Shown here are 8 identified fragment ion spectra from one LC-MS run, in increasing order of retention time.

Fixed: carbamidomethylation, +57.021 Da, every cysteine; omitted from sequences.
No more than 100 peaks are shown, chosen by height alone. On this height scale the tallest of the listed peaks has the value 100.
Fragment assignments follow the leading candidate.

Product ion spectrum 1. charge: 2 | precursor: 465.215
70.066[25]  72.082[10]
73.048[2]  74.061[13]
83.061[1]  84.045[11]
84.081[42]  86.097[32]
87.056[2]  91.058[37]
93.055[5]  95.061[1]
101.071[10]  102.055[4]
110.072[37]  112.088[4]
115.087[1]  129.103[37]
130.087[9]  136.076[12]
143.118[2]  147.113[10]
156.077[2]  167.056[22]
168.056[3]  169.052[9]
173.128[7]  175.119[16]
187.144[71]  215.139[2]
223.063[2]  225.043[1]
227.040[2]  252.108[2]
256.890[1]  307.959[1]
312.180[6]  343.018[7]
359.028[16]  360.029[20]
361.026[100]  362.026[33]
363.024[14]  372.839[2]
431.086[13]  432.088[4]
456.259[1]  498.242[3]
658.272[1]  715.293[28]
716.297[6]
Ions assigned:
175.119  y1
312.180  y2
498.242  y4
658.272  y5
715.293  y6
215.139  b2
74.061  a1
187.144  a2
84.045  immonium E-H2O
86.097  immonium L/I
102.055  immonium E
110.072  immonium H
112.088  immonium R-NH3
716.297  y6 isotope
Top candidate: TIGCGEHR 99%

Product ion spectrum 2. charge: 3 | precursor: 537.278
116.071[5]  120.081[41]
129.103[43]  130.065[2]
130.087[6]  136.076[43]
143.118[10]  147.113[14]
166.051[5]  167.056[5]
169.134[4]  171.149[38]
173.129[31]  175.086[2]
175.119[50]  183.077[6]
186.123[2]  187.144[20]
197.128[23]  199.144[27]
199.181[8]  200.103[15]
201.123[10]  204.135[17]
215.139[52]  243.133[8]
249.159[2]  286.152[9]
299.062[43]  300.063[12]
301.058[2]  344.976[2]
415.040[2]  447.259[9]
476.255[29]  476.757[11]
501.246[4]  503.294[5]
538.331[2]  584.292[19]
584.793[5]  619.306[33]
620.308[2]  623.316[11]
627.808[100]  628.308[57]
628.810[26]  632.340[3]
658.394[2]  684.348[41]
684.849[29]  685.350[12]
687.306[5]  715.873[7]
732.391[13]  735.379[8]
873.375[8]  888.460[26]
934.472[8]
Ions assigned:
175.119  y1
503.294  y4
632.340  y5
476.255  y7++
584.292  y9++
627.808  y10++
684.348  y11++
243.133  b2
286.152  y2-NH3
934.472  y7-NH3
215.139  a2
173.129  internal IS-CO
201.123  internal IS
136.076  immonium Y
476.757  y7++ isotope
584.793  y9++ isotope
628.308  y10++ isotope
628.810  y10++ 2nd isotope
684.849  y11++ isotope
685.350  y11++ 2nd isotope
Top candidate: ELISSEYRETVQR 99%

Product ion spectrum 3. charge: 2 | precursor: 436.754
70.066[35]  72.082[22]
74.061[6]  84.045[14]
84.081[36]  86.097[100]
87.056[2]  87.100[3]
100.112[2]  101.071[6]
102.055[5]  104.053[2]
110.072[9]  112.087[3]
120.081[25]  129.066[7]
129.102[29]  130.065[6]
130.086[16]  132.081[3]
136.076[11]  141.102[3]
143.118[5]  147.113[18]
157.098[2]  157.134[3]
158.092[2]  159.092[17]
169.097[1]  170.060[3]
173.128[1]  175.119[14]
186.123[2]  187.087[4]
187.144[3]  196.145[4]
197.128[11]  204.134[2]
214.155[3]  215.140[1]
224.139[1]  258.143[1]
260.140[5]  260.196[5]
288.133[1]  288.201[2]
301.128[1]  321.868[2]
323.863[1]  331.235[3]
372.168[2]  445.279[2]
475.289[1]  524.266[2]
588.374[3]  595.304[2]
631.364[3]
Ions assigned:
147.113  y1
260.196  y2
331.235  y3
445.279  y4
631.364  y5
129.102  y1-H2O
130.086  y1-NH3
224.139  b2-H2O
524.266  b4-H2O
595.304  b5-H2O
101.071  a1
214.155  a2
372.168  internal WNA
84.045  immonium Q-NH3
84.081  immonium K-NH3
86.097  immonium L/I
87.056  immonium N
159.092  immonium W
87.100  immonium L/I isotope
Top candidate: QLWNALK 99%

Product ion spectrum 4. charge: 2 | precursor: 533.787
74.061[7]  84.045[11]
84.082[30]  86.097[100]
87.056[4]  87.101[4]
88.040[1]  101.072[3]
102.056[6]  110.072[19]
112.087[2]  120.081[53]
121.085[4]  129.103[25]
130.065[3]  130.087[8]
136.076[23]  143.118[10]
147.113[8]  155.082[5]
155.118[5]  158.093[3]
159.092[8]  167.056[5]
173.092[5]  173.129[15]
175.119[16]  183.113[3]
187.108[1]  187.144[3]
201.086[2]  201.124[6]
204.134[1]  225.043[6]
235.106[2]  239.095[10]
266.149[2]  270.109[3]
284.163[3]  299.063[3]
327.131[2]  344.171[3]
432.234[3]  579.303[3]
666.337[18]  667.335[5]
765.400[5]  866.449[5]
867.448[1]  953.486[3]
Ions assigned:
175.119  y1
432.234  y3
579.303  y4
666.337  y5
765.400  y6
866.449  y7
953.486  y8
201.124  b2
158.093  y1-NH3
344.171  y2-NH3
183.113  b2-H2O
284.163  b3-H2O
173.129  a2
187.108  internal VS
235.106  internal SF
74.061  immonium T
86.097  immonium L/I
112.087  immonium R-NH3
120.081  immonium F
159.092  immonium W
87.101  immonium L/I isotope
121.085  immonium F isotope
667.335  y5 isotope
867.448  y7 isotope
Top candidate: LSTVSFAWR 99%

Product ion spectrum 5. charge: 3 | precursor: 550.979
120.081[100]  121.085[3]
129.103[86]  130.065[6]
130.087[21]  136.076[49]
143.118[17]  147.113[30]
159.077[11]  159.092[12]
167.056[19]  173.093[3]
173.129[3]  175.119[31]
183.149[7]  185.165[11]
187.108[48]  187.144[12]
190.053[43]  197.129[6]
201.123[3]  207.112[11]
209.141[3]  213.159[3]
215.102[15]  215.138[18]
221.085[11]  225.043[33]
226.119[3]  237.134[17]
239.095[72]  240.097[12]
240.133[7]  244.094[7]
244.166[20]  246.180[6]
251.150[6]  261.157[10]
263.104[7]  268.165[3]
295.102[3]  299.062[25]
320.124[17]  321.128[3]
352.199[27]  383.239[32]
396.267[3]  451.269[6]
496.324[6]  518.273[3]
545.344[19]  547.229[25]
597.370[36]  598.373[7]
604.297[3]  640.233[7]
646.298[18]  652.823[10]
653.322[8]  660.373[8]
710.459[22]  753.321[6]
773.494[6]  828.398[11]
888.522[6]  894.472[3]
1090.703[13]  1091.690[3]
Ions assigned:
147.113  y1
246.180  y2
383.239  y3
496.324  y4
597.370  y5
710.459  y6
1090.703  y10
190.053  b1
828.398  b7
129.103  y1-H2O
130.087  y1-NH3
268.165  internal PLG
352.199  internal TIH
451.269  internal TIHV
598.373  y5 isotope
Top candidate: [+42.0106]-M[+15.9949]DQKPLGLLTIHVK 99%

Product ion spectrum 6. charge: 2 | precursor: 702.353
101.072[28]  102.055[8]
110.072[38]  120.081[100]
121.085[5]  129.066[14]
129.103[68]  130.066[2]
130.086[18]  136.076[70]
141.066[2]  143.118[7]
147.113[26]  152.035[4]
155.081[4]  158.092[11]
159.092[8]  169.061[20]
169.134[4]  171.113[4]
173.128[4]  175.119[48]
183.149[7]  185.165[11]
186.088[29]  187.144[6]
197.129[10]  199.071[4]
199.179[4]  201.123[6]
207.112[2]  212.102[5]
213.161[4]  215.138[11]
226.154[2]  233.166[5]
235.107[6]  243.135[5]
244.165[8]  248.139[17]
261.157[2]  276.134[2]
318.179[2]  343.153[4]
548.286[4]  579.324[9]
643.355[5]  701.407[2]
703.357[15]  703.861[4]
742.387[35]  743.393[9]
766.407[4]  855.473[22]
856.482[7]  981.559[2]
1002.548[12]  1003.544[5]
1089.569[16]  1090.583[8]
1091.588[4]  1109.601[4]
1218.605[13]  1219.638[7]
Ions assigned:
175.119  y1
579.324  y5
742.387  y6
855.473  y7
1002.548  y8
1089.569  y9
1218.605  y10
186.088  b2
169.061  b2-NH3
158.092  a2
143.118  internal VA-CO
171.113  internal VA
207.112  internal SF-CO
233.166  internal FI-CO
235.107  internal SF
261.157  internal FI
318.179  internal FVA
101.072  immonium Q
102.055  immonium E
120.081  immonium F
136.076  immonium Y
121.085  immonium F isotope
743.393  y6 isotope
856.482  y7 isotope
1003.544  y8 isotope
Top candidate: GQESFIYSFVAR 99%

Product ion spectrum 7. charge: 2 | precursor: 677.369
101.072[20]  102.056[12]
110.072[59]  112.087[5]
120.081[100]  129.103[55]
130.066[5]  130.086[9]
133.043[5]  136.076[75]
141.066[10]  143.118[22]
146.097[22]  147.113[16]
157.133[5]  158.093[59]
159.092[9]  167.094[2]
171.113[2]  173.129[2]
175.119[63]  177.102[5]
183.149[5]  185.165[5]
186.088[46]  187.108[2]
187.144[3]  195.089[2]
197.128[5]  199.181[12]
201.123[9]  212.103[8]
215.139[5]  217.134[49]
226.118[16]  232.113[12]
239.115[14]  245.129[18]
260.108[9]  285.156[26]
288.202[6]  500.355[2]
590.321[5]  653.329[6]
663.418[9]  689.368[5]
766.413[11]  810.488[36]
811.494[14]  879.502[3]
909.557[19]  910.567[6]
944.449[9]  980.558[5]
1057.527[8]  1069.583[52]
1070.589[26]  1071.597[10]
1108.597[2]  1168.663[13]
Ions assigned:
175.119  y1
288.202  y2
500.355  y4
663.418  y5
810.488  y6
909.557  y7
1069.583  y8
1168.663  y9
186.088  b2
285.156  b3
158.093  a2
143.118  internal AV-CO
171.113  internal AV
232.113  internal VC-CO
260.108  internal VC
112.087  immonium R-NH3
120.081  immonium F
133.043  immonium C(cam)
136.076  immonium Y
811.494  y6 isotope
910.567  y7 isotope
1070.589  y8 isotope
1071.597  y8 2nd isotope
Top candidate: NAVCVFYLVLR 99%

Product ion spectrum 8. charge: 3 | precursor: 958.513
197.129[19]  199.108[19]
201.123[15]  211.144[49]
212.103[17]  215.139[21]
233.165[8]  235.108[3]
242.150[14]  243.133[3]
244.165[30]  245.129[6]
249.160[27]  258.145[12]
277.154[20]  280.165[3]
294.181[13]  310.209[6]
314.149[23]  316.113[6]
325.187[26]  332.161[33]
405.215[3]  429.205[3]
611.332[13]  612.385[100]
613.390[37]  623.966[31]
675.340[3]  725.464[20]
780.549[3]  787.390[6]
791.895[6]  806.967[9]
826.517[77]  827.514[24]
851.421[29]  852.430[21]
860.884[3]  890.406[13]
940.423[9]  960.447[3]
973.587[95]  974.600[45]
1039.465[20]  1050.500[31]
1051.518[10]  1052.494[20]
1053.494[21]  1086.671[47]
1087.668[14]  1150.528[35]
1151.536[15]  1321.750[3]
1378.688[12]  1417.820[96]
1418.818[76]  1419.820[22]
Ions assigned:
612.385  y5
725.464  y6
826.517  y7
973.587  y8
1086.671  y9
1417.820  y12
277.154  b2
249.160  a2
197.129  internal TL-H2O
211.144  internal IP
212.103  internal PN
215.139  internal TL
235.108  internal FS
242.150  internal LQ
243.133  internal EI
314.149  internal PSF-H2O
325.187  internal LPN
332.161  internal PSF
405.215  internal YLQ
613.390  y5 isotope
827.514  y7 isotope
1087.668  y9 isotope
1418.818  y12 isotope
1419.820  y12 2nd isotope
Top candidate: YLYLQGNAFSGEIPSFLFTLPNIIR 90%

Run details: The sample was prepared from Arabidopsis thaliana. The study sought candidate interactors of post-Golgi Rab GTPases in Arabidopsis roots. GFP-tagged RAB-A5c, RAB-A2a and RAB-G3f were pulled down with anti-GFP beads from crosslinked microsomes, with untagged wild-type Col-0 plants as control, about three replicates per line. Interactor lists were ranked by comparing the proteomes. Liquid-grown seedling roots treated with NAA; DTSSP crosslinking, microsome solubilisation in CHAPS, anti-GFP magnetic bead co-IP; short SDS-PAGE, in-gel trypsin digestion; C18 nanoLC 60 min gradient, Q Exactive HF, top-12 HCD. Sample details: strain: Col-0; material: roots; treatment: naphthyl acetic acid; dose: 5 µM; time: 3 days after treatment (17 days growth); medium: 0.3x Murashige and Skoog, 1% sucrose, liquid; extract: anti-GFP co-immunoprecipitation of crosslinked microsomes. The protease here was trypsin.